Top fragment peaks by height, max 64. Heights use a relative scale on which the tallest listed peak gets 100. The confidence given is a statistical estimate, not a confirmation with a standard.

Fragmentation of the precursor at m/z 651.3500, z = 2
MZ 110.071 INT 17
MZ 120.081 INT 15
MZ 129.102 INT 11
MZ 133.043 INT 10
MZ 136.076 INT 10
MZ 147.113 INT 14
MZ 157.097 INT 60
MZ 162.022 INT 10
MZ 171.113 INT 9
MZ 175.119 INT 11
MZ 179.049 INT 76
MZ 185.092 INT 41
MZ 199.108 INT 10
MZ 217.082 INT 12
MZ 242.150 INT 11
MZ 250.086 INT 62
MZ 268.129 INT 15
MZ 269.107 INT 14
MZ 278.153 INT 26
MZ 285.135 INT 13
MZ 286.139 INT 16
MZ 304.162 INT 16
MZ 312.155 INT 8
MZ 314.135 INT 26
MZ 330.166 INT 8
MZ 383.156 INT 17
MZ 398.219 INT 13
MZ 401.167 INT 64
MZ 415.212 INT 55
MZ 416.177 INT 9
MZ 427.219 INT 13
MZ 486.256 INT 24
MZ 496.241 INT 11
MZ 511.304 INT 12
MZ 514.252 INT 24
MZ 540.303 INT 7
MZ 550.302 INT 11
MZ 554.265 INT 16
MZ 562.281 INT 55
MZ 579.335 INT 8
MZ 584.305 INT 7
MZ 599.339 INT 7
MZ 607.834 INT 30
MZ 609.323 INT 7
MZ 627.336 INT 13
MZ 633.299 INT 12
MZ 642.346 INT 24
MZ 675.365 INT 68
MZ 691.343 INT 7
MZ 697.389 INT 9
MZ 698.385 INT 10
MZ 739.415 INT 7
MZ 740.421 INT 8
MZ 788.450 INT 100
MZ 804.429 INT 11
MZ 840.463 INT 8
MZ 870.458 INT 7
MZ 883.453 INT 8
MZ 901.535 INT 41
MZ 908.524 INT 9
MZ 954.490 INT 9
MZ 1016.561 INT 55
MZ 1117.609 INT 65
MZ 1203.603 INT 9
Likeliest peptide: SPTDILLFHMK, high, 99%
Formula: C60H96N14O16S
Calculated monoisotopic mass: 1300.6849 Da
Intensity explained: 75%
Bond coverage: 10 of 10
Taxon: Homo sapiens
Observed mass: 1300.685 Da
Cleavage: one end was not made by the enzyme
Ion assignments:
MZ 110.071 INT 17 "H immonium"
MZ 120.081 INT 15 "F immonium"
MZ 129.102 INT 11 "y1-18"
MZ 133.043 INT 10 "?"
MZ 136.076 INT 10 "?"
MZ 147.113 INT 14 "y1"
MZ 157.097 INT 60 "a2"
MZ 162.022 INT 10 "?"
MZ 171.113 INT 9 "int. PT-28"
MZ 175.119 INT 11 "?"
MZ 179.049 INT 76 "?"
MZ 185.092 INT 41 "b2"
MZ 199.108 INT 10 "int. PT"
MZ 217.082 INT 12 "int. TD"
MZ 242.150 INT 11 "?"
MZ 250.086 INT 62 "?"
MZ 268.129 INT 15 "b3-18"
MZ 269.107 INT 14 "int. HM"
MZ 278.153 INT 26 "y2"
MZ 285.135 INT 13 "int. FH"
MZ 286.139 INT 16 "b3"
MZ 304.162 INT 16 "?"
MZ 312.155 INT 8 "int. TDI-18"
MZ 314.135 INT 26 "int. PTD"
MZ 330.166 INT 8 "int. TDI"
MZ 383.156 INT 17 "b4-18"
MZ 398.219 INT 13 "int. LFH"
MZ 401.167 INT 64 "b4"
MZ 415.212 INT 55 "y3"
MZ 416.177 INT 9 "int. FHM"
MZ 427.219 INT 13 "int. PTDI"
MZ 486.256 INT 24 "a5"
MZ 496.241 INT 11 "b5-18"
MZ 511.304 INT 12 "int. LLFH"
MZ 514.252 INT 24 "b5"
MZ 540.303 INT 7 "int. PTDIL"
MZ 550.302 INT 11 "y9-18^2"
MZ 554.265 INT 16 "?"
MZ 562.281 INT 55 "y4"
MZ 579.335 INT 8 "?"
MZ 584.305 INT 7 "?"
MZ 599.339 INT 7 "a6"
MZ 607.834 INT 30 "y10^2"
MZ 609.323 INT 7 "b6-18"
MZ 627.336 INT 13 "b6"
MZ 633.299 INT 12 "?"
MZ 642.346 INT 24 "prec-18^2"
MZ 675.365 INT 68 "y5"
MZ 691.343 INT 7 "?"
MZ 697.389 INT 9 "?"
MZ 698.385 INT 10 "?"
MZ 739.415 INT 7 "?"
MZ 740.421 INT 8 "b7"
MZ 788.450 INT 100 "y6"
MZ 804.429 INT 11 "?"
MZ 840.463 INT 8 "?"
MZ 870.458 INT 7 "?"
MZ 883.453 INT 8 "?"
MZ 901.535 INT 41 "y7"
MZ 908.524 INT 9 "?"
MZ 954.490 INT 9 "?"
MZ 1016.561 INT 55 "y8"
MZ 1117.609 INT 65 "y9"
MZ 1203.603 INT 9 "?"

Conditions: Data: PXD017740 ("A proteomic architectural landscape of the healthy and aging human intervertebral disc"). Species of origin: Homo sapiens. Spatial proteomics of human lumbar intervertebral discs from a young and an aged cadaver, sampling 11 locations (outer and inner annulus fibrosus, nucleus pulposus and transition zone) across three disc levels to build a reference proteome and describe age-related changes. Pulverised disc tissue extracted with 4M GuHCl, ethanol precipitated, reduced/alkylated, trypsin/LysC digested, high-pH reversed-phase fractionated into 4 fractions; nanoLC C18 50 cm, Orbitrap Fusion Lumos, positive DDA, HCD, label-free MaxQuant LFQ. Proteins were cut into peptides with trypsin. Mass spectrometer Orbitrap Fusion Lumos, fragmentation HCD.